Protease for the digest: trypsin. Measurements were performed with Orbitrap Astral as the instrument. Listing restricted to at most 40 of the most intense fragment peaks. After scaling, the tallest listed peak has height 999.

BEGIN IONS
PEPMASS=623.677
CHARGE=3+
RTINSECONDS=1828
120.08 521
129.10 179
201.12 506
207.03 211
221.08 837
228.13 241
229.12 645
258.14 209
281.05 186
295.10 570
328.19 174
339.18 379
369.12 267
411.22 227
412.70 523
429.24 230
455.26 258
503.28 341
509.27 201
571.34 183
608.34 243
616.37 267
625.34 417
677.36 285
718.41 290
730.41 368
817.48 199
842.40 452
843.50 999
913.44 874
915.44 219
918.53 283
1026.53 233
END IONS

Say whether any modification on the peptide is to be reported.
Yes, record oxidation on M8.

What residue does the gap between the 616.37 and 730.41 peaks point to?
That is a gap of 114.04, so it matches asparagine (N) (residue mass 114.04).

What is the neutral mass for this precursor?
1868.009 Da, found by subtracting 1.00728 from the m/z and multiplying the difference by 3.

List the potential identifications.
VPTPNVSM[Oxidation]AILNLNLEK
Est. probability: 0.98
Runners-up: none in contention

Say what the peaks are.
503.28 -> y_4, 616.37 -> y_5, 730.41 -> y_6, 843.50 -> y_7, 509.27 -> b_5, 608.34 -> b_6, 842.40 -> b_8, 913.44 -> b_9, 1026.53 -> b_10, 129.10 -> y_1-H2O, 258.14 -> y_2-H2O, 677.36 -> b_7-H2O, 455.26 -> int LNLN
Probably co-isolated: DLVTVFPEVVK/2 at m/z 623.36, with 229.12 -> b_2, 328.19 -> b_3, 571.34 -> y_5, 718.41 -> y_6, 817.48 -> y_7, 918.53 -> y_8